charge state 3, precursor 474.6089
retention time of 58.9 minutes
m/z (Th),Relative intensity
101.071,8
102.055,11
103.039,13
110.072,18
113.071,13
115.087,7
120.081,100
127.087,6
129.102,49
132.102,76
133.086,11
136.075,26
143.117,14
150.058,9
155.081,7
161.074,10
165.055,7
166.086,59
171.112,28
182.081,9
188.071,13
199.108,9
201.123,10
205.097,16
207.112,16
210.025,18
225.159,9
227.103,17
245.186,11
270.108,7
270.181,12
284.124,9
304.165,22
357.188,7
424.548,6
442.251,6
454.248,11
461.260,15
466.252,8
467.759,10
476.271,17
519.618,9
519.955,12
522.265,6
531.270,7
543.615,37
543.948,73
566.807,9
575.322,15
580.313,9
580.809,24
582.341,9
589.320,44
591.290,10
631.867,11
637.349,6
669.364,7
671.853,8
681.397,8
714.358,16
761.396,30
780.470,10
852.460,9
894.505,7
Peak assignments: y1 at 132.10 | y2 at 245.19 | b3 at 357.19 | b4 at 454.25 | b5 at 582.34 | b6 at 681.40 | b7 at 780.47 | b8 at 894.51 | b9^2 at 476.27 | b11^2 at 589.32 | b9-NH3^2 at 467.76 | b11-H2O^2 at 580.31 | b11-NH3^2 at 580.81 | b12-NH3^2 at 637.35 | int. GPE at 284.12 | immonium E at 102.06
Proposed peptide: AREPKVVNGPEIL
ID confidence: 99%
Other candidates: none
Calculated monoisotopic mass: 1420.8038 Da; Error: +0.7 ppm; Matched intensity: 24%; Bond coverage: 9 of 12; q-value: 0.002; Organism: Homo sapiens; Residues whose order the peaks leave open: A1-E3, P10-E11

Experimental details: Material from Homo sapiens was analysed. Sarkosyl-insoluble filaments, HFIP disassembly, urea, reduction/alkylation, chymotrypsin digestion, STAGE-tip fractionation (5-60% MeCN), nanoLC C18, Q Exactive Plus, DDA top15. Recorded for this sample: material: prefrontal cortex, sarkosyl-insoluble filament extract; clinical group: FTLD-TDP type C; extract: sarkosyl-insoluble, chymotrypsin digest; fraction: 2. Digestion was done with chymotrypsin. Peptides were fragmented with HCD and the spectra were recorded on Q Exactive Plus.